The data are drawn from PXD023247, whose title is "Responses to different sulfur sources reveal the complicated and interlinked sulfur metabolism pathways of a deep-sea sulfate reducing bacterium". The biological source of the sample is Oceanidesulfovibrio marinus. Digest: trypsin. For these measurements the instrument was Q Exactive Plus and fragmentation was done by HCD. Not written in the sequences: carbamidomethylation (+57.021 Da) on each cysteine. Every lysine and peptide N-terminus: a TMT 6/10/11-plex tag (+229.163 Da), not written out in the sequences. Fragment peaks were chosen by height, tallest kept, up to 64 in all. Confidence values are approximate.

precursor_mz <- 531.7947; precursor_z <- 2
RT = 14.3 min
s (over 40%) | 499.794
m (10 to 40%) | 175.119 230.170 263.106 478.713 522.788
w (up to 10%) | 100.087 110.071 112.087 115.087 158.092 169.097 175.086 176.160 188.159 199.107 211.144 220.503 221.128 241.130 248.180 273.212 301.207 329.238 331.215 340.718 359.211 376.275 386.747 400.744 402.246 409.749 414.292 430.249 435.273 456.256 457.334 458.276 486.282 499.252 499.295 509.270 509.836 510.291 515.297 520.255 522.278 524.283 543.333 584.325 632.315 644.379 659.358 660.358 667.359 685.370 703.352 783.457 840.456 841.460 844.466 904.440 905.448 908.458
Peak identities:
| m/z | ion |
|---|---|
| 263.106 | y2 |
| 520.255 | y4 |
| 301.207 | b1 |
| 414.292 | b2 |
| 543.333 | b3 |
| 644.379 | b4 |
| 400.744 | b5++ |
| 199.107 | y2-CH4SO |
| 456.256 | y4-CH4SO |
| 783.457 | b5-NH3 |
| 273.212 | a1 |
| 499.794 | precursor-CH4SO++ |
| 522.788 | precursor-H2O++ |
| 112.087 | immonium R-NH3 |
| 230.170 | whole tag |
Call: ALETRPM[Oxidation]
Confidence: 75%
Other contenders: ALETRP[Oxidation]M, probability 20%
Same sequence; the site is what is uncertain.
Taxon: Oceanidesulfovibrio marinus; Neutral mass: 1061.575 Da